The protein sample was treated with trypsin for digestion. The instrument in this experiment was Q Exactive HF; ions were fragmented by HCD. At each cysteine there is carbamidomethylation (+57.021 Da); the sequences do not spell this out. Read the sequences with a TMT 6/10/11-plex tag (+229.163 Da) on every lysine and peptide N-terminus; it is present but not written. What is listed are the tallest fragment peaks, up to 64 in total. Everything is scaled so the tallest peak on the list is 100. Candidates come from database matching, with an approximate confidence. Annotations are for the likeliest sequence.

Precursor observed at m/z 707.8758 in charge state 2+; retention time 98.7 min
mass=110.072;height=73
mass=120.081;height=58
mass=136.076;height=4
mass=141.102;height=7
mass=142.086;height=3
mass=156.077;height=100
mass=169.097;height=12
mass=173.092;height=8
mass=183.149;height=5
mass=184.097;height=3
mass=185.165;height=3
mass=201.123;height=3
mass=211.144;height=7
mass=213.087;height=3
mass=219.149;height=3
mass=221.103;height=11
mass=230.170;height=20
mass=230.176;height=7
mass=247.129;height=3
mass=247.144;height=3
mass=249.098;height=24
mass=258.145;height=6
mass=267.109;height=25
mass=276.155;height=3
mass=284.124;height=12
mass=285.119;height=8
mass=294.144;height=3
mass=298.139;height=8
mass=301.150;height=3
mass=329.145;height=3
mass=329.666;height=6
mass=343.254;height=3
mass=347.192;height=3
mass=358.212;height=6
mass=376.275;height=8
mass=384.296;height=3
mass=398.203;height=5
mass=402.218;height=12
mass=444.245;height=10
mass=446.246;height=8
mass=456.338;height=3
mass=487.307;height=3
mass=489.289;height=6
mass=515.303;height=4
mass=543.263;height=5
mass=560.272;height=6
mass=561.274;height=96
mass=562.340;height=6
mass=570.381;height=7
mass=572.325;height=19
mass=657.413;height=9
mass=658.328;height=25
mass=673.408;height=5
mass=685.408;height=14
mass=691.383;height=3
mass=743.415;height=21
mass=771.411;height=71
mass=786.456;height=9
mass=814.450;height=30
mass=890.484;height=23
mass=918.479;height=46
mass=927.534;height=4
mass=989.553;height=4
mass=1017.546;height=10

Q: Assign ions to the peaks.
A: 156.077 [y1]; 285.119 [y2]; 398.203 [y3]; 446.246 [b2]; 561.274 [b3]; 658.328 [b4]; 771.411 [b5]; 918.479 [b6]; 1017.546 [b7]; 267.109 [y2-H2O]; 543.263 [b3-H2O]; 743.415 [a5]; 890.484 [a6]; 989.553 [a7]; 183.149 [int. PL-CO]; 211.144 [int. PL]; 213.087 [int. DP]; 219.149 [int. FV-CO]; 247.144 [int. FV]; 358.212 [int. PLF]; 110.072 [immonium H]; 120.081 [immonium F]; 230.170 [tag ion]

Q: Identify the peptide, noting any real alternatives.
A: {"SEDPLFVLEH": "99%"}

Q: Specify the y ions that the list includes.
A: y1, y2 and y3.

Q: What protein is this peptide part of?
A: DNA polymerase delta catalytic subunit (POLD1, P28340), residues 939 to 948.